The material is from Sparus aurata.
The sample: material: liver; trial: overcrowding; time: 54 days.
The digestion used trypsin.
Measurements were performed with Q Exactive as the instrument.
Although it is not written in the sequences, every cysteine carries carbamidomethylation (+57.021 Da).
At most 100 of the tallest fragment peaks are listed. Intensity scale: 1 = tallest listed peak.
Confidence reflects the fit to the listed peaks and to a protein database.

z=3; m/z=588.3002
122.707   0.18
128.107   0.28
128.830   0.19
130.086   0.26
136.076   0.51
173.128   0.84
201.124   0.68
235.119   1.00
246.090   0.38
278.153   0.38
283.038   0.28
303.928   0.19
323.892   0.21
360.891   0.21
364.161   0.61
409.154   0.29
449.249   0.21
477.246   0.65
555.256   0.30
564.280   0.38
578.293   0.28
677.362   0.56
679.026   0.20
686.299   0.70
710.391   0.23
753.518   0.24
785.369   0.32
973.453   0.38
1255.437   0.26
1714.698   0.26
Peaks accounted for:
mz,ion
278.15,y2
555.26,y4
686.30,y5
785.37,y6
973.45,y8
201.12,b2
564.28,b5
677.36,b6
130.09,y1-NH3
173.13,a2
235.12,PH internal
246.09,MN internal
364.16,PHE internal
409.15,MNY internal
477.25,PHEI internal
136.08,Imm-Y
First choice: VTPHEIISTVMNYMK (confidence 0.99)
Modified residues: none | Calculated mass: 1761.8794 Da | Mass error: -0.3 ppm | Explained intensity: 72% | Species: Sparus aurata | Observed mass: 1761.879 Da